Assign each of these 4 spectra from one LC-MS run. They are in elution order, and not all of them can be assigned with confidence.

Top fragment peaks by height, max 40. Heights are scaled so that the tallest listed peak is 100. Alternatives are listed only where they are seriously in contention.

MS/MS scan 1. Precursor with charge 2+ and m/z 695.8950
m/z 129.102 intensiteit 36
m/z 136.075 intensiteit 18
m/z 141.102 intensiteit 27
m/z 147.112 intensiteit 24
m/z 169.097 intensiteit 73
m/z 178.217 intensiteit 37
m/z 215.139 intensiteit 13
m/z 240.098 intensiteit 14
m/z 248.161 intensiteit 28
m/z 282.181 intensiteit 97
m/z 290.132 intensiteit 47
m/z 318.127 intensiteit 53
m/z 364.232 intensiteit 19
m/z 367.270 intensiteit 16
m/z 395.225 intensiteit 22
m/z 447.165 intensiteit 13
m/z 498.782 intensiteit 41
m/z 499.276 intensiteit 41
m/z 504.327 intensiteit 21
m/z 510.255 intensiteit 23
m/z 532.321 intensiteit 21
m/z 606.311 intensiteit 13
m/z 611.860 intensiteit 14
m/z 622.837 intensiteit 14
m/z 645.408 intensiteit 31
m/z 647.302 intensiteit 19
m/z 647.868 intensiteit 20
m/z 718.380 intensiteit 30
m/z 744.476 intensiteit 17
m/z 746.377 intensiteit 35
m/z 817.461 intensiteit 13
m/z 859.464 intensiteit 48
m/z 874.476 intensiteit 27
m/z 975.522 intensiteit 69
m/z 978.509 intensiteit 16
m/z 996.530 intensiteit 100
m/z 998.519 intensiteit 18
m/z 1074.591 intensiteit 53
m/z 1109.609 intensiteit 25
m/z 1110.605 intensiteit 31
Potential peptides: {"PALLHLVHDFTK": "99%"}
Mods: none | Error: -1.0 ppm | Explained intensity: 60% | Backbone bonds with an ion: 10 of 11 | Measured neutral mass: 1389.775 Da
Peak labels: y1 147.112; y2 248.161; y3 395.225; y4 510.255; y6 746.377; y7 859.464; y8 996.530; y9 1109.609; y10 2+ 611.860; b2 169.097; b3 282.181; b5 532.321; b6 645.408; b7 744.476; b9 2+ 498.782; b11 2+ 622.837; y1-H2O 129.102; y8-H2O 978.509; a2 141.102; a5 504.327; internal LLH 364.232; y9 13C 1110.605

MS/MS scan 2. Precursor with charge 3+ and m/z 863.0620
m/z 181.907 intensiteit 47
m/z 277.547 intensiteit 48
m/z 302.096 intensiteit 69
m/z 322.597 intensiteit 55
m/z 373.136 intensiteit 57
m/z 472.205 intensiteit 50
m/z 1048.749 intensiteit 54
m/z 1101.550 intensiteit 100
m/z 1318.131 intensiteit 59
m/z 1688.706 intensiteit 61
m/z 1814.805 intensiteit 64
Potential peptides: {"DEGAVISQISDISN[+0.9840]RDGHATDEEK": "50%", "DEGAVISQ[+0.9840]ISDISNRDGHATDEEK": "10%"}
Measured neutral mass: 2586.164 Da
Peak labels for the leading candidate: b3 302.096; b4 373.136; b5 472.205

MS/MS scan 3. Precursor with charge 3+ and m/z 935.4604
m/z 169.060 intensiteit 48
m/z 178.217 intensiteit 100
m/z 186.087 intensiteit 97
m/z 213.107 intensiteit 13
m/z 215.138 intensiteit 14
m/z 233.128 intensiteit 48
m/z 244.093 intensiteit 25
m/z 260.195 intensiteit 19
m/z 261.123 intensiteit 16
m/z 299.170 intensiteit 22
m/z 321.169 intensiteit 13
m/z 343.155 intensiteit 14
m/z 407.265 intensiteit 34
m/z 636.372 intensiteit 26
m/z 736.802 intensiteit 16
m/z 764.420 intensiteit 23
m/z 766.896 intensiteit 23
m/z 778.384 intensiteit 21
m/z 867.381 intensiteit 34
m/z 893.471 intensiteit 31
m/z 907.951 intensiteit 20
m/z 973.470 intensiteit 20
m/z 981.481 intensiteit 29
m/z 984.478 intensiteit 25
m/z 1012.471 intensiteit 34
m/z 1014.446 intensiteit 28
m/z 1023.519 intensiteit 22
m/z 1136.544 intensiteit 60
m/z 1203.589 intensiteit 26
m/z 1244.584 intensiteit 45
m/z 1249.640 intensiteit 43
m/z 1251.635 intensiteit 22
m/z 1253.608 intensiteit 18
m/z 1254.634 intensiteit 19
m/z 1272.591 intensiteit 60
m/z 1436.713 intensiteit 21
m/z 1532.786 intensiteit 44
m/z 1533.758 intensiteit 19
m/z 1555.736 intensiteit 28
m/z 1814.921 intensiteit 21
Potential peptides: none found
Measured neutral mass: 2803.359 Da

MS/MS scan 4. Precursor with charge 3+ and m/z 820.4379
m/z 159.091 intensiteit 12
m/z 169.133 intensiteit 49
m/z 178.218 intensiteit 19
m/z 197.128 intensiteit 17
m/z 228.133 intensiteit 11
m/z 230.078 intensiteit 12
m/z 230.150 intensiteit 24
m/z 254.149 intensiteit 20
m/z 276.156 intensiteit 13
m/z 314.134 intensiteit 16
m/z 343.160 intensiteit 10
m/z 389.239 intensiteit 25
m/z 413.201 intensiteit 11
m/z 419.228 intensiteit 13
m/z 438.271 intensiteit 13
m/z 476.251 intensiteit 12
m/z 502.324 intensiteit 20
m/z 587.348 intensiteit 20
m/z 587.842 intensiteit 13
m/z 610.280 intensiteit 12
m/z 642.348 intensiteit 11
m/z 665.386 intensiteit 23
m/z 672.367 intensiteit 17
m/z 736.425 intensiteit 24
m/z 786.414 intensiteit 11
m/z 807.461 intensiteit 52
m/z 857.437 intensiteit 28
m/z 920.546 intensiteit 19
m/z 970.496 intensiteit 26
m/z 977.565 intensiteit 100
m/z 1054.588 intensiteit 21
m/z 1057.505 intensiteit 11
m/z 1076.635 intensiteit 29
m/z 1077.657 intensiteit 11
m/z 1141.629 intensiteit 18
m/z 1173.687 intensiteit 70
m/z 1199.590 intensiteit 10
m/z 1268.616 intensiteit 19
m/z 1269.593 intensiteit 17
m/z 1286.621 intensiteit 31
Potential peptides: {"TKPDTVGSALNDSPVGLAAYILEK": "99%"}
Mods: none | Error: -1.5 ppm | Explained intensity: 82% | Backbone bonds with an ion: 14 of 23 | Measured neutral mass: 2458.292 Da
Peak labels: y2 276.156; y3 389.239; y4 502.324; y5 665.386; y6 736.425; y7 807.461; y8 920.546; y9 977.565; y10 1076.635; y11 1173.687; y11 2+ 587.348; b2 230.150; b6 642.348; b9 857.437; b12 1199.590; b13 1286.621; b13-H2O 1268.616; b13-NH3 1269.593; b20-H2O 2+ 970.496; internal PV-CO 169.133; internal PV 197.128; internal LN 228.133; internal ND 230.078; internal PVG 254.149; internal PDT 314.134; internal LND 343.160; internal PDTV 413.201; internal LAAY 419.228; internal PVGLA 438.271

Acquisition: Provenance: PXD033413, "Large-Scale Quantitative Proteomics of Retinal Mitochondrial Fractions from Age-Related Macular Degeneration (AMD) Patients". Species of origin: Homo sapiens. Sample details: material: retinal pigment epithelium, organelle-enriched fraction; clinical group: no AMD (Minnesota Grading System stage 1). Digested with trypsin. The peptides were measured on Orbitrap Fusion Lumos.